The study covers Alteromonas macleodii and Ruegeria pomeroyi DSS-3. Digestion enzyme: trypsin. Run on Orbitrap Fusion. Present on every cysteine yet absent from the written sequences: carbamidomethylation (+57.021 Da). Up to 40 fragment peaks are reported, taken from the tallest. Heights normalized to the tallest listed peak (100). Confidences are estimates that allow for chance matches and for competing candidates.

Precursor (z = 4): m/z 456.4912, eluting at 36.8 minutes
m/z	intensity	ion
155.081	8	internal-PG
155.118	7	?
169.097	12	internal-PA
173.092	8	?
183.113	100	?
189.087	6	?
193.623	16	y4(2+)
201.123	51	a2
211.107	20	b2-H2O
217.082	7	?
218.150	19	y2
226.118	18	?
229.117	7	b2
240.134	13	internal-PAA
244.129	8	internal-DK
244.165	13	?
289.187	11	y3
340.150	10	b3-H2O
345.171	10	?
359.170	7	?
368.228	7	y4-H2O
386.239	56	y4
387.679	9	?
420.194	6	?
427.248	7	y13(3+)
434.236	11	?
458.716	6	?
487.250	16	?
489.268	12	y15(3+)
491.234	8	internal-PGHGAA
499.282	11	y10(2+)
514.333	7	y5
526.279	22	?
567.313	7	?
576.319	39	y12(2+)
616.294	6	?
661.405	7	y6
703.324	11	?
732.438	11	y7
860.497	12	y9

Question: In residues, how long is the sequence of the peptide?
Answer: Residue count: 18.

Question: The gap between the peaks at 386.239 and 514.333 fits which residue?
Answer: The residue mass of lysine (K) is 128.095, which matches the gap of 128.094.

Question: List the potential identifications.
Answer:
#1 EVEADKPGHGAAFKPAAK: 0.99

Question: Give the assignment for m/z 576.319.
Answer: m/z 576.319 is y12(2+): the last 12 residues (PGHGAAFKPAAK), charge 2+.

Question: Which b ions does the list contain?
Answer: b2.

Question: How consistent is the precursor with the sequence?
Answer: With a calculated m/z of 456.4916, the error comes to -0.9 ppm.

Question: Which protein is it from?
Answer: MOSC domain protein (SPO3104, Q5LNU9, Ruegeria pomeroyi), residues 142 to 159.